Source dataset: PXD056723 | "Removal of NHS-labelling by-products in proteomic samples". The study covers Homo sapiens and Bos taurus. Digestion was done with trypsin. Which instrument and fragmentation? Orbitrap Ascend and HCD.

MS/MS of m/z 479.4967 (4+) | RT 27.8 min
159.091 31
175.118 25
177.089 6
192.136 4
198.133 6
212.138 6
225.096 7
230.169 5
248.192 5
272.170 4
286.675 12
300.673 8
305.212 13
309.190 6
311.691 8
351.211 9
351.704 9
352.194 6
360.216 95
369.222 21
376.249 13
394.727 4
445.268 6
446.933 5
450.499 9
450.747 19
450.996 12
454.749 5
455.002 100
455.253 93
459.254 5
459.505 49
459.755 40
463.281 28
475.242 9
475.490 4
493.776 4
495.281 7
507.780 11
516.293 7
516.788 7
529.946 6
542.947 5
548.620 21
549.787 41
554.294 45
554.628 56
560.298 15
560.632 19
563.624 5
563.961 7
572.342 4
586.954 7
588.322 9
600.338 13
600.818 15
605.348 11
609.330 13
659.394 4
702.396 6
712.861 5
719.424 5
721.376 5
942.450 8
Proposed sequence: (tmtpro)-ASHWSRS(ph)PPRPPR (confident)
Modifications: a TMTpro tag on the N-terminus and phosphorylation on S7
Theoretical neutral mass: 1913.9699 Da
Backbone bonds with an ion: 8 of 12
Observed mass: 1913.958 Da
Order taken from the database: W4-S7, P9-R10
Peak annotations: [(159.09, "imm W"), (175.12, "y1"), (225.10, "internal SH"), (272.17, "y2"), (300.67, "b3 2+"), (305.21, "intact tag"), (311.69, "y5 2+"), (351.21, "y3-H2O"), (351.70, "y6-NH3 2+"), (352.19, "y3-NH3"), (360.22, "y6 2+"), (369.22, "y3"), (376.25, "b1"), (394.73, "y7-H3PO4 2+"), (445.27, "b2-H2O"), (455.00, "p-H3PO4 4+"), (455.25, "p-H3PO4 4+ M+1"), (463.28, "b2"), (475.24, "p-NH3 4+"), (475.49, "p-NH3 4+ M+1"), (516.29, "y9-H3PO4 2+"), (549.79, "b7-H3PO4 2+"), (572.34, "a3"), (600.34, "b3"), (605.35, "y5-NH3"), (609.33, "y10-H3PO4 2+"), (702.40, "y6-NH3"), (719.42, "y6"), (721.38, "y12-H3PO4 2+")]